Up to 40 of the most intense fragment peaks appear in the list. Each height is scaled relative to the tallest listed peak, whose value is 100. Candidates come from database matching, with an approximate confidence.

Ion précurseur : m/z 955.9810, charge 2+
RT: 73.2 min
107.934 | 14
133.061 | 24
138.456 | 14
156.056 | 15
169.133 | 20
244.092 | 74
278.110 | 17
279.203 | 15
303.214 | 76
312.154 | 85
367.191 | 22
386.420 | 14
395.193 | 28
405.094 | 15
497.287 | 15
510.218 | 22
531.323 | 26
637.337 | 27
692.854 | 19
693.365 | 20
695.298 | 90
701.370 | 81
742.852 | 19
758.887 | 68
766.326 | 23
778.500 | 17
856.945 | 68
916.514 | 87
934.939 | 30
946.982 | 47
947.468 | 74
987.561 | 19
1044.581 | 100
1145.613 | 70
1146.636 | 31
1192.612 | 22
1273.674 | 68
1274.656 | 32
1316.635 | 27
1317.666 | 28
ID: (-17.03)-QSPVDQGATGASQGLLDRK
Posterior probability: 0.99
Molecular formula: C79H131N25O30; Source protein: Syndecan-1 (SDC1, P18827); Location: 232-250; Protein's organism: Homo sapiens; Neutral mass: 1909.947 Da; Residues the ladder does not order: Q1-S2, P3-V4, S12-L15, L16-D17, R18-K19
Assigned peaks:
244.09 → int(DQ)
278.11 → b3-H2O
303.21 → y2
312.15 → int(PVD)
395.19 → b4
510.22 → b5
531.32 → y4
637.34 → y13²⁺
692.85 → y14-NH3²⁺
695.30 → b7
701.37 → y14²⁺
758.89 → y15²⁺
766.33 → b8
856.95 → y17²⁺
916.51 → y8
946.98 → parent-H2O²⁺
947.47 → parent-NH3²⁺
987.56 → y9
1044.58 → y10
1145.61 → y11
1273.67 → y13

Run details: Sample organism: Homo sapiens. Experimental condition: method: Q Exactive, LC-MS/MS. Which fragmentation method? HCD.